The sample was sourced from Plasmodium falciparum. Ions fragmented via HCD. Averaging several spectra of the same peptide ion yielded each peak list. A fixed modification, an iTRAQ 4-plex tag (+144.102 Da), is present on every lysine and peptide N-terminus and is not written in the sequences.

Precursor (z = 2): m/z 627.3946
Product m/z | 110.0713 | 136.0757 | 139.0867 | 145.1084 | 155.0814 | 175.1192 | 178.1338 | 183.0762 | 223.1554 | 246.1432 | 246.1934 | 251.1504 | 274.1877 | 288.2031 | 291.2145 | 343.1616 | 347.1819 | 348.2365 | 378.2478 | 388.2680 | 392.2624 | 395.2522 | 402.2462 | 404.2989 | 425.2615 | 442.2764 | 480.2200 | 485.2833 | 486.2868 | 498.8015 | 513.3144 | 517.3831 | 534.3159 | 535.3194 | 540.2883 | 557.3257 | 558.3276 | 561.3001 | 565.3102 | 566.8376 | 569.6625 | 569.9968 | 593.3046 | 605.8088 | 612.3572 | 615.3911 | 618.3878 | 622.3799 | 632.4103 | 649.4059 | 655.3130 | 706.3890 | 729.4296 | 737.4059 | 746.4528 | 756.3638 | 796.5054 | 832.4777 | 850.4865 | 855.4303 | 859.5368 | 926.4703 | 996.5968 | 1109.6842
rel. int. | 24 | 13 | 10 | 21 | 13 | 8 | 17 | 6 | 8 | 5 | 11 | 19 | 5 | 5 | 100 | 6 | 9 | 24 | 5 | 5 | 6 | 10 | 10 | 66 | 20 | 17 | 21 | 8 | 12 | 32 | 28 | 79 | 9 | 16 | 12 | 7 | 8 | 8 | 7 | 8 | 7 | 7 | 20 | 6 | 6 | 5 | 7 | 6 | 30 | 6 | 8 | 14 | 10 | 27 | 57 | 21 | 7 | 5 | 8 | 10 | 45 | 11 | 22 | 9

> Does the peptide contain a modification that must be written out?
The answer is no.

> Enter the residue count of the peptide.
8 amino acid residues.

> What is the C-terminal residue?
K (lysine).

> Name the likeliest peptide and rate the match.
IHLNDLLK
ID confidence: very strong

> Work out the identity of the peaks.
110.07 [Imm-H], 145.11 [cleaved tag], 223.16 [internal HL-28], 251.15 [internal HL], 274.19 [y1-17], 291.21 [y1], 343.16 [internal LND], 395.25 [b2], 404.30 [y2], 480.22 [internal HLND], 498.80 [y7^2], 517.38 [y3], 618.39 [precursor-18^2], 622.38 [b4], 632.41 [y4], 729.43 [y5-17], 737.41 [b5], 746.45 [y5], 832.48 [b6-18], 850.49 [b6], 859.54 [y6], 996.60 [y7]